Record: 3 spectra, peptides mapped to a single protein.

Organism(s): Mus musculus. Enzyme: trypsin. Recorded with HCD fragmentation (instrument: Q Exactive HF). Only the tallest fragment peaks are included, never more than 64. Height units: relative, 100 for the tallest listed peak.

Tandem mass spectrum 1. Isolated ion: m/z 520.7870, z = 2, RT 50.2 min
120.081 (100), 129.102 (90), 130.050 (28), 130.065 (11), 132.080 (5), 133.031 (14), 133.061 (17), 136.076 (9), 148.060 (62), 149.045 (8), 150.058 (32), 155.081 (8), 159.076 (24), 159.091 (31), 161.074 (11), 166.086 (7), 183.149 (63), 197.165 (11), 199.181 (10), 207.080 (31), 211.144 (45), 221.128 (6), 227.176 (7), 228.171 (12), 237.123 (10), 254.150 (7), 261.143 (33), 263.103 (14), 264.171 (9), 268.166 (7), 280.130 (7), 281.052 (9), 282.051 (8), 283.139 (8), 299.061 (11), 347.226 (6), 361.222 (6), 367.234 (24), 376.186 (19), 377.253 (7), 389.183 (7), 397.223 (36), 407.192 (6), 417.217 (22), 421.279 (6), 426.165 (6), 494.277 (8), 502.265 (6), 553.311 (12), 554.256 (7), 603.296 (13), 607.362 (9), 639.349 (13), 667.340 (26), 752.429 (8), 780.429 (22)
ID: KYDFLIIE (prob. 0.98)
Fragment ions:
ion	m/z
imm F	120.081
y1-H2O+	130.050
imm Y	136.076
y1+	148.060
y2+	261.143
a2+	264.171
int. DFL	376.186
b3-H2O+	389.183
b3+	407.192
int. YDF	426.165
b4+	554.256
a5+	639.349
b5+	667.340
a6+	752.429
b6+	780.429

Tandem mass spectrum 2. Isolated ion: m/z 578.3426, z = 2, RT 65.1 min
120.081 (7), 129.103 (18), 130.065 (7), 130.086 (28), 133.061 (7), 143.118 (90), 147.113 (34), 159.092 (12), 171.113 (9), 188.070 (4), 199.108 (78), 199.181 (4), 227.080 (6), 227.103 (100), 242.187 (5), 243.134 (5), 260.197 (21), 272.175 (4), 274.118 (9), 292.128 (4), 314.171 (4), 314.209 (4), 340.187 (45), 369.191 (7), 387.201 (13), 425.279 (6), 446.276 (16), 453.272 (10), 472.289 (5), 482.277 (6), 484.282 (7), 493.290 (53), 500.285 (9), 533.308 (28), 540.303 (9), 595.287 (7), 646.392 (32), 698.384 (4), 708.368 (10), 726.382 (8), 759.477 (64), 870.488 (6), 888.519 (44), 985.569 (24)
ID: GIPELLSWLK (prob. 0.99)
Fragment ions:
ion	m/z
y1-H2O+	129.103
y1-NH3+	130.086
a2+	143.118
y1+	147.113
imm W	159.092
b2+	171.113
int. PE-CO	199.108
int. PE	227.103
y2-H2O+	242.187
int. EL	243.134
y2+	260.197
int. SW	274.118
int. LLS	314.209
int. IPE	340.187
int. LSW-H2O	369.191
int. LSW	387.201
y3+	446.276
int. IPEL	453.272
y8-H2O++	484.282
y8++	493.290
int. LLSW	500.285
y4+	533.308
int. PELLS	540.303
y5+	646.392
int. PELLSW	726.382
y6+	759.477
y7+	888.519
y8+	985.569

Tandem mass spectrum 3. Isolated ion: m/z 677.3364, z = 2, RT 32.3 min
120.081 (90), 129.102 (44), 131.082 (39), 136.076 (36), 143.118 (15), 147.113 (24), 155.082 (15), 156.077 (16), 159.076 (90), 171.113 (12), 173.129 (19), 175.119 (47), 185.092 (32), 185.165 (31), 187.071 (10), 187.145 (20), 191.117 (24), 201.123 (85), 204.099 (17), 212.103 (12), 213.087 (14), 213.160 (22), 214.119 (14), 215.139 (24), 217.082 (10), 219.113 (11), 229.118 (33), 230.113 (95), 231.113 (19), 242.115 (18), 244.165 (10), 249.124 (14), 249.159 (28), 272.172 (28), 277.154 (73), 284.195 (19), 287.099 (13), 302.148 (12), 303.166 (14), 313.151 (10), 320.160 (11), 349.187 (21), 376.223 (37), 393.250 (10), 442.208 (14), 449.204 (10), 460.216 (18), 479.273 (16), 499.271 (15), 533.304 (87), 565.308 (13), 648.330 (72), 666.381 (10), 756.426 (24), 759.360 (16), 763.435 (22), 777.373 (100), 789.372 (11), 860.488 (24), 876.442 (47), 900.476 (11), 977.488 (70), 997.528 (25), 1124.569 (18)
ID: SAAFTVEN[Deamidated]GSTIR (prob. 0.99)
Fragment ions:
ion	m/z
imm F	120.081
a2+	131.082
b2+	159.076
int. TV-CO	173.129
y1+	175.119
int. TI-CO	187.145
int. AF-CO	191.117
int. TV	201.123
b3-H2O+	212.103
int. TI	215.139
int. AF	219.113
int. VE	229.118
b3+	230.113
int. FT-H2O	231.113
int. FT	249.124
int. AFT-H2O	302.148
int. AFT	320.160
b5-H2O+	460.216
y5+	533.304
y6+	648.330
y7-H2O+	759.360
y7+	777.373
y8+	876.442
y9+	977.488

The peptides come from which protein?
Kynurenine/alpha-aminoadipate aminotransferase, mitochondrial (Aadat, Q9WVM8).

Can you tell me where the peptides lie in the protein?
SAAFTVENGSTIR (50-62), GIPELLSWLK (79-88), KYDFLIIE (222-229).

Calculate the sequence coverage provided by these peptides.
They cover 7% of the protein, 31 of its 425 residues.